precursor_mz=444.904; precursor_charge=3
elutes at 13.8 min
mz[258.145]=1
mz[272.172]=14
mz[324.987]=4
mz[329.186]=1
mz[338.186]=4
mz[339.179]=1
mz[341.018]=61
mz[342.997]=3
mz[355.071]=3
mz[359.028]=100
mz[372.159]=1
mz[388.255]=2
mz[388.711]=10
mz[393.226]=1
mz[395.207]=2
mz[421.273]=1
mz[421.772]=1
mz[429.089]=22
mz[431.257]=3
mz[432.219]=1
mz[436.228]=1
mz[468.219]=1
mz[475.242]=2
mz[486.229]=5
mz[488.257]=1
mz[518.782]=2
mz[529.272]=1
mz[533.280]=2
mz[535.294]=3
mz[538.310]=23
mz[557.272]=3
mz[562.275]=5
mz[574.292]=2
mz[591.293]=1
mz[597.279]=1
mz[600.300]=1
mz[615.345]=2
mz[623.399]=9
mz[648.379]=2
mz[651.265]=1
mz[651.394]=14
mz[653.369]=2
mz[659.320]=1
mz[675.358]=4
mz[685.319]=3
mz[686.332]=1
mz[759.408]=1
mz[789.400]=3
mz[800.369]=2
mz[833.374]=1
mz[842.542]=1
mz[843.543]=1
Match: ERAEAQLM[Oxidation]LQK (confidence 90%)
Bond coverage: 5 of 10; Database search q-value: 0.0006; Source protein: Uncharacterized protein (MXAN_2457, Q1D9J3); Residues: 38-48; Observed mass: 1331.690 Da; Residues whose order the peaks leave open: E1-E4, L9-K11
Assigned peaks:
- y2-NH3, 258.145
- b3-H2O, 339.179
- y3, 388.255
- b4-H2O, 468.219
- b4, 486.229
- a5, 529.272
- y4, 535.294
- b5, 557.272
- y5, 648.379
- b6, 685.319
- y6-NH3, 759.408

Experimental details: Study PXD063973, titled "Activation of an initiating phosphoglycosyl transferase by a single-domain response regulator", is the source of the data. The sample is from Myxococcus xanthus DK 1622. Experimental condition: strain: DK1622 background; material: cells. Proteolytic enzyme: trypsin. Acquired on Orbitrap Exploris 480 with HCD.